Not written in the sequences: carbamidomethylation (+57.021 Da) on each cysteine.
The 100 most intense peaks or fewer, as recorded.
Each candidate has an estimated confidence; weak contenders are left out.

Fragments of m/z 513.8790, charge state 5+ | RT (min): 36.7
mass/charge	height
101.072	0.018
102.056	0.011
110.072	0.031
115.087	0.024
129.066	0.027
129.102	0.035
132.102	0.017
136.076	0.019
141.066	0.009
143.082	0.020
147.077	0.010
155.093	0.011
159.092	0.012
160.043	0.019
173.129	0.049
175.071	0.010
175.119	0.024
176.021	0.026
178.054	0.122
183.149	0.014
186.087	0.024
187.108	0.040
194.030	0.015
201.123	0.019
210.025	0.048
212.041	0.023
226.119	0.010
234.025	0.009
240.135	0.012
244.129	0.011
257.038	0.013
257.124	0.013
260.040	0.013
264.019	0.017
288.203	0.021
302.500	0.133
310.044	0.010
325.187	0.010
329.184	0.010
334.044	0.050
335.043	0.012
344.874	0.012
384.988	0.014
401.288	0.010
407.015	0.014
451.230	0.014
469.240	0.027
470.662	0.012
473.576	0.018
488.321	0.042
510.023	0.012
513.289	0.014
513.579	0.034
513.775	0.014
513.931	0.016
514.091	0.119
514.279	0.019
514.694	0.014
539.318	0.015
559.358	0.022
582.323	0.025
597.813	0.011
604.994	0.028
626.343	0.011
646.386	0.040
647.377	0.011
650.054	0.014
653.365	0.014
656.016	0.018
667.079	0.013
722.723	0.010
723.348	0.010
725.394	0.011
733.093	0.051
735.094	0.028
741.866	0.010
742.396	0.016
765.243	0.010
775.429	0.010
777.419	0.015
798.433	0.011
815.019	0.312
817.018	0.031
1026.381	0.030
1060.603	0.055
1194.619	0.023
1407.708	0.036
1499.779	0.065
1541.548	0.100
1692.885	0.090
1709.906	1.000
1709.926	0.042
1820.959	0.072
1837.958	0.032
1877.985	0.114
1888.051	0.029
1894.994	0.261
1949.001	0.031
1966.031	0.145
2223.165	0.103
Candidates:
* AATVGSLAGQPLQERAQAWGERLR (probable, 90%)
Modifications: none
Formula: C110H181N37O34
Monoisotopic mass: 2564.3572 Da
Precursor error: +0.6 ppm
Source protein: Apolipoprotein E (APOE, P02649)
Protein's organism: Homo sapiens
Observed mass: 2564.359 Da
Peak annotations: {"1894.994": "y16", "1966.031": "y17", "1877.985": "y16-NH3", "2223.165": "y20", "1692.885": "y14-NH3", "1820.959": "y15-NH3", "1499.779": "y12", "1709.926": "y14", "1837.958": "y15", "1949.001": "y17-NH3", "469.240": "b6-H2O", "582.323": "b7-H2O", "115.087": "a2", "175.119": "y1", "288.203": "y2", "143.082": "b2", "101.072": "imm Q", "656.016": "y17+++", "653.365": "b8-H2O", "257.124": "int. AGQ", "159.092": "imm W", "798.433": "y6-H2O", "244.129": "b3", "102.056": "imm E", "226.119": "b3-H2O", "722.723": "y19+++", "325.187": "b4-H2O", "329.184": "int. ATVG"}

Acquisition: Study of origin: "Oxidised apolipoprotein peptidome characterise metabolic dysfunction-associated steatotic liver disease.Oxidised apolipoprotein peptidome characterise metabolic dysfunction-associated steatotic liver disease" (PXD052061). The origin of the sample is Homo sapiens. Serum from patients with biopsy-confirmed metabolic dysfunction-associated steatotic liver disease (MASLD) and matched healthy controls was profiled by untargeted low molecular weight proteomics and peptidomics. The goal was to find circulating peptides, especially oxidised apolipoprotein fragments, that distinguish MASLD from controls and relate to disease stage and metabolic features. The sample: material: serum. The spectra come from peptides that were not subjected to protease digestion. For these measurements the instrument was Q Exactive.